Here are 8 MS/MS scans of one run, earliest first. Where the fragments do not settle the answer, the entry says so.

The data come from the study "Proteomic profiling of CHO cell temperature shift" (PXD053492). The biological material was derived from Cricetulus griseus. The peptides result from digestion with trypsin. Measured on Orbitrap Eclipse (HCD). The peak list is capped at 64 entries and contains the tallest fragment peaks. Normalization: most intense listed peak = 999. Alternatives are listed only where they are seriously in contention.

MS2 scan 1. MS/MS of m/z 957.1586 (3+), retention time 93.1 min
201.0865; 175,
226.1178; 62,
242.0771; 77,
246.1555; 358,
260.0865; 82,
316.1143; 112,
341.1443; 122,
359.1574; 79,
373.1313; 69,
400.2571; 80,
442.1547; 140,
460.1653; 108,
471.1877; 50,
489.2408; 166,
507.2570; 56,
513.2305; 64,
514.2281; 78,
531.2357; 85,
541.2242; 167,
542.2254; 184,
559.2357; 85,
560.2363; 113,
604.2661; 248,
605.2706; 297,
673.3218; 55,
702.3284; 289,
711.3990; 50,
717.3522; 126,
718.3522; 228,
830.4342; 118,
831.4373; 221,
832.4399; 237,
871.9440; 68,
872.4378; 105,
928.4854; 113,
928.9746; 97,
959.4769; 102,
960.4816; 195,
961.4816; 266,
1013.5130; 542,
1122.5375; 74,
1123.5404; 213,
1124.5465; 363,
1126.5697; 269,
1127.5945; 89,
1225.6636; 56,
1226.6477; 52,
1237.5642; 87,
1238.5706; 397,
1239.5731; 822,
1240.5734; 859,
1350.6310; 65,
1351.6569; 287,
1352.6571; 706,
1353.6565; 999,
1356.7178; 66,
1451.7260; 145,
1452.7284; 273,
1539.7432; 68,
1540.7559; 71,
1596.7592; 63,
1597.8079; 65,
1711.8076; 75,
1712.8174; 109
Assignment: KVATPVDWKEGDSVMVLPTIPEEEAK as its M+1 isotope
Estimated confidence: probable
Calculated monoisotopic mass: 2867.4627 Da
What each peak is:
201.0865; 175 ?,
226.1178; 62 ?,
242.0771; 77 ?,
246.1555; 358 ?,
260.0865; 82 ?,
316.1143; 112 ?,
341.1443; 122 ?,
359.1574; 79 ?,
373.1313; 69 ?,
400.2571; 80 b4,
442.1547; 140 ?,
460.1653; 108 ?,
471.1877; 50 ?,
489.2408; 166 ?,
507.2570; 56 y9²⁺,
513.2305; 64 ?,
514.2281; 78 ?,
531.2357; 85 ?,
541.2242; 167 ?,
542.2254; 184 ?,
559.2357; 85 ?,
560.2363; 113 ?,
604.2661; 248 ?,
605.2706; 297 y5,
673.3218; 55 ?,
702.3284; 289 y6,
711.3990; 50 b7,
717.3522; 126 ?,
718.3522; 228 ?,
830.4342; 118 ?,
831.4373; 221 ?,
832.4399; 237 ?,
871.9440; 68 b16²⁺,
872.4378; 105 b16²⁺ M+1,
928.4854; 113 b17²⁺,
928.9746; 97 ?,
959.4769; 102 ?,
960.4816; 195 ?,
961.4816; 266 ?,
1013.5130; 542 y9,
1122.5375; 74 ?,
1123.5404; 213 ?,
1124.5465; 363 ?,
1126.5697; 269 ?,
1127.5945; 89 ?,
1225.6636; 56 y11,
1226.6477; 52 ?,
1237.5642; 87 ?,
1238.5706; 397 ?,
1239.5731; 822 ?,
1240.5734; 859 ?,
1350.6310; 65 ?,
1351.6569; 287 ?,
1352.6571; 706 b25-H2O²⁺,
1353.6565; 999 ?,
1356.7178; 66 y12,
1451.7260; 145 ?,
1452.7284; 273 ?,
1539.7432; 68 ?,
1540.7559; 71 ?,
1596.7592; 63 ?,
1597.8079; 65 ?,
1711.8076; 75 ?,
1712.8174; 109 ?

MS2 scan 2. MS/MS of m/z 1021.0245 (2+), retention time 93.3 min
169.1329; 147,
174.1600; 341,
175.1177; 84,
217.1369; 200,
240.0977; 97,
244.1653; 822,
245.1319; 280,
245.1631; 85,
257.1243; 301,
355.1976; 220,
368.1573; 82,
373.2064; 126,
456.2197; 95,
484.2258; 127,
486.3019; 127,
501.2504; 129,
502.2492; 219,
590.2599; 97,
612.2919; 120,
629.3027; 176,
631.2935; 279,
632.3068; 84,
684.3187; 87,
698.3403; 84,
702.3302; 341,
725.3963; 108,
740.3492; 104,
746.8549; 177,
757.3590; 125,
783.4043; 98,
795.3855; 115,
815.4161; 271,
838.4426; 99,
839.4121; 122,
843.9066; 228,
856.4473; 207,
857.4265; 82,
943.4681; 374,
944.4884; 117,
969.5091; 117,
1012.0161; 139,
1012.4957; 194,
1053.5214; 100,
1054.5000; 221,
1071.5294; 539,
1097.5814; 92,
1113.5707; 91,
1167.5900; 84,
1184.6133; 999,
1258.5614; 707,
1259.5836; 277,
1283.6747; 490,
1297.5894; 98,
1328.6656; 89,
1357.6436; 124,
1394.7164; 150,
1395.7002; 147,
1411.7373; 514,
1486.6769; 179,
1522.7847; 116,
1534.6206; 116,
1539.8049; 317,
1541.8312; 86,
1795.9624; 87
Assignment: LMAGQQQVLQQLAEEEPK as its M+1 isotope
Estimated confidence: confident
Calculated monoisotopic mass: 2039.0357 Da
What each peak is:
169.1329; 147 ?,
174.1600; 341 ?,
175.1177; 84 ?,
217.1369; 200 a2,
240.0977; 97 ?,
244.1653; 822 y2,
245.1319; 280 b2,
245.1631; 85 ?,
257.1243; 301 int QQ,
355.1976; 220 y3-H2O,
368.1573; 82 ?,
373.2064; 126 y3,
456.2197; 95 ?,
484.2258; 127 b5-NH3,
486.3019; 127 ?,
501.2504; 129 b5,
502.2492; 219 y4,
590.2599; 97 ?,
612.2919; 120 b6-NH3,
629.3027; 176 b6,
631.2935; 279 y5,
632.3068; 84 ?,
684.3187; 87 y6-H2O,
698.3403; 84 ?,
702.3302; 341 y6,
725.3963; 108 ?,
740.3492; 104 b7-NH3,
746.8549; 177 ?,
757.3590; 125 b7,
783.4043; 98 ?,
795.3855; 115 ?,
815.4161; 271 y7,
838.4426; 99 ?,
839.4121; 122 b8-NH3,
843.9066; 228 ?,
856.4473; 207 b8,
857.4265; 82 ?,
943.4681; 374 y8,
944.4884; 117 ?,
969.5091; 117 b9,
1012.0161; 139 p-NH3²⁺,
1012.4957; 194 ?,
1053.5214; 100 y9-H2O,
1054.5000; 221 y9-NH3,
1071.5294; 539 y9,
1097.5814; 92 b10,
1113.5707; 91 ?,
1167.5900; 84 y10-NH3,
1184.6133; 999 y10,
1258.5614; 707 ?,
1259.5836; 277 ?,
1283.6747; 490 y11,
1297.5894; 98 ?,
1328.6656; 89 ?,
1357.6436; 124 ?,
1394.7164; 150 y12-NH3,
1395.7002; 147 ?,
1411.7373; 514 y12,
1486.6769; 179 ?,
1522.7847; 116 y13-NH3,
1534.6206; 116 ?,
1539.8049; 317 y13,
1541.8312; 86 ?,
1795.9624; 87 ?

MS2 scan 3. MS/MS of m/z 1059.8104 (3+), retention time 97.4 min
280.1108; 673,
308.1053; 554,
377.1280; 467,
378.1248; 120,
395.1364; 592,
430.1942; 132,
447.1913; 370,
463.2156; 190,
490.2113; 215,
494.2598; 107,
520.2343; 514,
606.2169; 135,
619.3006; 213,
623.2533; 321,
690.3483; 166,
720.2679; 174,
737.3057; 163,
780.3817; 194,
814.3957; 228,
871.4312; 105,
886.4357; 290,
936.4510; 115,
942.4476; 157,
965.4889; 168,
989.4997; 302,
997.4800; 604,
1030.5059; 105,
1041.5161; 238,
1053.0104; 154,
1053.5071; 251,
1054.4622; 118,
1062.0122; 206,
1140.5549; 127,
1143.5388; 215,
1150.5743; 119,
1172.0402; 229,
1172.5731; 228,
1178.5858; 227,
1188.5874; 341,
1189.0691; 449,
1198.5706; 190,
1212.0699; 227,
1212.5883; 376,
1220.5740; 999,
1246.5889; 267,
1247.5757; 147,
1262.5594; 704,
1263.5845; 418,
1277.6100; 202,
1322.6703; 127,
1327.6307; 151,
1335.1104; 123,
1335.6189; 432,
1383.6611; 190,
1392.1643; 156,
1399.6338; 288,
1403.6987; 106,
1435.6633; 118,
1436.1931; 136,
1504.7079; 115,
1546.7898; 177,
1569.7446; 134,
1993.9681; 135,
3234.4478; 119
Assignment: C[Carbamidomethyl]FSIDNPGYEPEVVAVHPGGDM[Oxidation]VAVGGSDGK as its M+1 isotope
Estimated confidence: probable
Calculated monoisotopic mass: 3175.4227 Da; Organism: Cricetulus griseus
What each peak is:
280.1108; 673 a2,
308.1053; 554 b2,
377.1280; 467 b3-H2O,
378.1248; 120 ?,
395.1364; 592 b3,
430.1942; 132 int SIDN,
447.1913; 370 int PGYE,
463.2156; 190 y5,
490.2113; 215 b4-H2O,
494.2598; 107 ?,
520.2343; 514 y6,
606.2169; 135 ?,
619.3006; 213 y7,
623.2533; 321 b5,
690.3483; 166 y8,
720.2679; 174 b6-NH3,
737.3057; 163 b6,
780.3817; 194 ?,
814.3957; 228 ?,
871.4312; 105 ?,
886.4357; 290 ?,
936.4510; 115 y10,
942.4476; 157 ?,
965.4889; 168 y21-CH4SO²⁺,
989.4997; 302 ?,
997.4800; 604 y21²⁺,
1030.5059; 105 ?,
1041.5161; 238 ?,
1053.0104; 154 y22-H2O²⁺,
1053.5071; 251 y22-NH3²⁺,
1054.4622; 118 b20-H2O²⁺,
1062.0122; 206 y22²⁺,
1140.5549; 127 ?,
1143.5388; 215 y23²⁺,
1150.5743; 119 ?,
1172.0402; 229 y24²⁺,
1172.5731; 228 ?,
1178.5858; 227 ?,
1188.5874; 341 ?,
1189.0691; 449 ?,
1198.5706; 190 y14-CH4SO,
1212.0699; 227 y25-NH3²⁺,
1212.5883; 376 ?,
1220.5740; 999 y25²⁺,
1246.5889; 267 ?,
1247.5757; 147 ?,
1262.5594; 704 y14,
1263.5845; 418 ?,
1277.6100; 202 y26²⁺,
1322.6703; 127 ?,
1327.6307; 151 ?,
1335.1104; 123 y27²⁺,
1335.6189; 432 y27²⁺ M+1,
1383.6611; 190 ?,
1392.1643; 156 ?,
1399.6338; 288 y15,
1403.6987; 106 ?,
1435.6633; 118 ?,
1436.1931; 136 ?,
1504.7079; 115 ?,
1546.7898; 177 ?,
1569.7446; 134 y17,
1993.9681; 135 y21,
3234.4478; 119 ?

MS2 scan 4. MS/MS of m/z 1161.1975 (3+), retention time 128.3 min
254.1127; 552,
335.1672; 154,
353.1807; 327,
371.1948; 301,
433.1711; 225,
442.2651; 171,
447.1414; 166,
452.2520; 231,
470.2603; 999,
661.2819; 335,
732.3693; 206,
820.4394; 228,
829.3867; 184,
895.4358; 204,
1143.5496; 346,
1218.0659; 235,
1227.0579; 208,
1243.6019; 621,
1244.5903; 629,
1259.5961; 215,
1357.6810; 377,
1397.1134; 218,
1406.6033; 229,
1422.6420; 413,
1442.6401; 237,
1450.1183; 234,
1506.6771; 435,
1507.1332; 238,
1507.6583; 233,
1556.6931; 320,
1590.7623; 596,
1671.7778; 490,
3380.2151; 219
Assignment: SPSVVISDDEP[Oxidation]GYDLDLFC[Carbamidomethyl]IPNHYVEDLEK
Estimated confidence: unlikely
What each peak is:
254.1127; 552 b3-H2O,
335.1672; 154 ?,
353.1807; 327 b4-H2O,
371.1948; 301 b4,
433.1711; 225 ?,
442.2651; 171 a5,
447.1414; 166 ?,
452.2520; 231 b5-H2O,
470.2603; 999 b5,
661.2819; 335 ?,
732.3693; 206 y6,
820.4394; 228 ?,
829.3867; 184 ?,
895.4358; 204 y7,
1143.5496; 346 ?,
1218.0659; 235 y20-H2O²⁺,
1227.0579; 208 y20²⁺,
1243.6019; 621 y10,
1244.5903; 629 ?,
1259.5961; 215 ?,
1357.6810; 377 ?,
1397.1134; 218 ?,
1406.6033; 229 y23²⁺,
1422.6420; 413 ?,
1442.6401; 237 ?,
1450.1183; 234 y24²⁺,
1506.6771; 435 y25²⁺,
1507.1332; 238 ?,
1507.6583; 233 ?,
1556.6931; 320 ?,
1590.7623; 596 ?,
1671.7778; 490 ?,
3380.2151; 219 ?

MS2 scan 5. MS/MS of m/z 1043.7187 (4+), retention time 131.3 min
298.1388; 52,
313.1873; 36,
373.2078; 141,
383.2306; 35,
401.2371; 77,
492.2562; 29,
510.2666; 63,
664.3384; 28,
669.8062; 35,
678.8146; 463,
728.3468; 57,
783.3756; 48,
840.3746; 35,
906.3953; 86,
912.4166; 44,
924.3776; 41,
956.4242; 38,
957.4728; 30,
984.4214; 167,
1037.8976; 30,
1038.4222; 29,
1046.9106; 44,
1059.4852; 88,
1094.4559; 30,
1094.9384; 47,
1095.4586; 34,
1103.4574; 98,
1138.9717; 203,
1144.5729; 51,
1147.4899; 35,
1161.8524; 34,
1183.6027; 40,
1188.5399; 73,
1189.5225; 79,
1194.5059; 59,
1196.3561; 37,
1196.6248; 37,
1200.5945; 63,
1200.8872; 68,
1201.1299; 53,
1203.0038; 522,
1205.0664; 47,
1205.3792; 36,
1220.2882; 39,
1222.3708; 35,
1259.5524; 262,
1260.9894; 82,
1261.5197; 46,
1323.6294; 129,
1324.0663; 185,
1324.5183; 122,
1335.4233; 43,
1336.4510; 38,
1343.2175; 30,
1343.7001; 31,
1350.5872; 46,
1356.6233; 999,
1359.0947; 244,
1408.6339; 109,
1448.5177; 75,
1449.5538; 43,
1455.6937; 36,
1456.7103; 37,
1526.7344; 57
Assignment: C[Pyro-carbamidomethyl]SDYDSDGSHDLIGTFHTTLAQLQAVPAEFEC[Carbamidomethyl]IHPEK
Estimated confidence: unlikely
What each peak is:
298.1388; 52 int PAE,
313.1873; 36 int LAQ,
373.2078; 141 y3,
383.2306; 35 ?,
401.2371; 77 ?,
492.2562; 29 y4-H2O,
510.2666; 63 y4,
664.3384; 28 ?,
669.8062; 35 y11-H2O²⁺,
678.8146; 463 y11²⁺,
728.3468; 57 y12²⁺,
783.3756; 48 y6,
840.3746; 35 ?,
906.3953; 86 b25³⁺,
912.4166; 44 y7,
924.3776; 41 ?,
956.4242; 38 ?,
957.4728; 30 ?,
984.4214; 167 ?,
1037.8976; 30 b19-H2O²⁺,
1038.4222; 29 ?,
1046.9106; 44 b19²⁺,
1059.4852; 88 y8,
1094.4559; 30 b20-H2O²⁺,
1094.9384; 47 ?,
1095.4586; 34 ?,
1103.4574; 98 b20²⁺,
1138.9717; 203 b21²⁺,
1144.5729; 51 ?,
1147.4899; 35 ?,
1161.8524; 34 ?,
1183.6027; 40 ?,
1188.5399; 73 y9,
1189.5225; 79 ?,
1194.5059; 59 b22-NH3²⁺,
1196.3561; 37 ?,
1196.6248; 37 ?,
1200.5945; 63 ?,
1200.8872; 68 ?,
1201.1299; 53 ?,
1203.0038; 522 b22²⁺,
1205.0664; 47 ?,
1205.3792; 36 ?,
1220.2882; 39 ?,
1222.3708; 35 b11,
1259.5524; 262 y10,
1260.9894; 82 ?,
1261.5197; 46 ?,
1323.6294; 129 ?,
1324.0663; 185 ?,
1324.5183; 122 ?,
1335.4233; 43 b12,
1336.4510; 38 ?,
1343.2175; 30 ?,
1343.7001; 31 ?,
1350.5872; 46 b25-NH3²⁺,
1356.6233; 999 y11,
1359.0947; 244 b25²⁺,
1408.6339; 109 b26²⁺,
1448.5177; 75 b13,
1449.5538; 43 ?,
1455.6937; 36 y12,
1456.7103; 37 ?,
1526.7344; 57 y13

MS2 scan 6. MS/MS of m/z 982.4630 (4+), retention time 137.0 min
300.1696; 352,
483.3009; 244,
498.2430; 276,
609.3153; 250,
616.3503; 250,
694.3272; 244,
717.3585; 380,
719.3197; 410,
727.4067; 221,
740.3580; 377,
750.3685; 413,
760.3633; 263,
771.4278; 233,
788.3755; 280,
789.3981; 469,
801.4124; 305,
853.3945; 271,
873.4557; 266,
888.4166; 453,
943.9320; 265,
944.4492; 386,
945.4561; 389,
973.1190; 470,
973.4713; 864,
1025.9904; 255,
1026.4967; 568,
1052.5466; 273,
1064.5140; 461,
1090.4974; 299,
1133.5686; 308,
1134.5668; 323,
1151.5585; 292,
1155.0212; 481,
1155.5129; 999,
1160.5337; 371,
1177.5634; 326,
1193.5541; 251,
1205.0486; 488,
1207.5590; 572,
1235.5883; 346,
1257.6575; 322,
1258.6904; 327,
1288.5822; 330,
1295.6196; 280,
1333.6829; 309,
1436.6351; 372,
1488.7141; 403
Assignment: LGEVSVESENYIQAVEEFQACLSLQEQYLEAHDR
Estimated confidence: probable
Calculated monoisotopic mass: 3925.8316 Da; Organism: Cricetulus griseus
What each peak is:
300.1696; 352 ?,
483.3009; 244 ?,
498.2430; 276 y4,
609.3153; 250 ?,
616.3503; 250 ?,
694.3272; 244 ?,
717.3585; 380 ?,
719.3197; 410 ?,
727.4067; 221 ?,
740.3580; 377 y6,
750.3685; 413 ?,
760.3633; 263 ?,
771.4278; 233 ?,
788.3755; 280 ?,
789.3981; 469 ?,
801.4124; 305 b8,
853.3945; 271 ?,
873.4557; 266 ?,
888.4166; 453 y15²⁺,
943.9320; 265 y16-NH3²⁺,
944.4492; 386 ?,
945.4561; 389 ?,
973.1190; 470 ?,
973.4713; 864 ?,
1025.9904; 255 y17²⁺,
1026.4967; 568 y17²⁺ M+1,
1052.5466; 273 ?,
1064.5140; 461 ?,
1090.4974; 299 y18²⁺,
1133.5686; 308 ?,
1134.5668; 323 ?,
1151.5585; 292 ?,
1155.0212; 481 y19²⁺,
1155.5129; 999 y19²⁺ M+1,
1160.5337; 371 y9,
1177.5634; 326 ?,
1193.5541; 251 ?,
1205.0486; 488 ?,
1207.5590; 572 b11,
1235.5883; 346 ?,
1257.6575; 322 ?,
1258.6904; 327 ?,
1288.5822; 330 y10,
1295.6196; 280 y22-NH3²⁺,
1333.6829; 309 ?,
1436.6351; 372 ?,
1488.7141; 403 y12

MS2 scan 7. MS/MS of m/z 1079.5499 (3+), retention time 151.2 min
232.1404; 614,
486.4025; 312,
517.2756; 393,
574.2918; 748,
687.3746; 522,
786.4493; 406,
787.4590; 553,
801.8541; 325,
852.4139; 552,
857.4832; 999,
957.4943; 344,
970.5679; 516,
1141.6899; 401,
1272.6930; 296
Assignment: ALLEDYFPDSENLEVGGLMAVLAVIGGIDGR as its M+3 isotope
Estimated confidence: likely
Close rivals: ALLEDYFPDSEN[Deamidated]LEVGGLMAVLAVIGGIDGR as its M+2 isotope - unlikely
Either deamidation, or the instrument picked a heavier isotope.
What each peak is, assuming the first:
232.1404; 614 y2,
486.4025; 312 ?,
517.2756; 393 y5,
574.2918; 748 y6,
687.3746; 522 y7,
786.4493; 406 y8,
787.4590; 553 y8 M+1,
801.8541; 325 ?,
852.4139; 552 b7,
857.4832; 999 y9,
957.4943; 344 ?,
970.5679; 516 y10,
1141.6899; 401 ?,
1272.6930; 296 ?

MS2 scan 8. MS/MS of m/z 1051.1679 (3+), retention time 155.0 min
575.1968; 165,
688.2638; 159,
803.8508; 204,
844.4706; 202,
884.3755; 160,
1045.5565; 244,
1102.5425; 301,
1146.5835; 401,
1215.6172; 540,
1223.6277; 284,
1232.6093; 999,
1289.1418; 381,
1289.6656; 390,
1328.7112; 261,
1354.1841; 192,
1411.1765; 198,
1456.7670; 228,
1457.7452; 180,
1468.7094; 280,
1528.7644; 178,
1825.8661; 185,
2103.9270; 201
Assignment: SQDDEIGDGTTGVVVLAGALLEEAEQLLDR with a calcium ion in place of two protons (+37.947 Da) (unlocalised)
Estimated confidence: possible
What each peak is:
575.1968; 165 b5,
688.2638; 159 ?,
803.8508; 204 ?,
844.4706; 202 ?,
884.3755; 160 ?,
1045.5565; 244 ?,
1102.5425; 301 y9,
1146.5835; 401 ?,
1215.6172; 540 y10,
1223.6277; 284 y24-H2O²⁺,
1232.6093; 999 y24²⁺,
1289.1418; 381 y25²⁺,
1289.6656; 390 ?,
1328.7112; 261 y11,
1354.1841; 192 ?,
1411.1765; 198 y27²⁺,
1456.7670; 228 y13,
1457.7452; 180 ?,
1468.7094; 280 y28²⁺,
1528.7644; 178 ?,
1825.8661; 185 ?,
2103.9270; 201 ?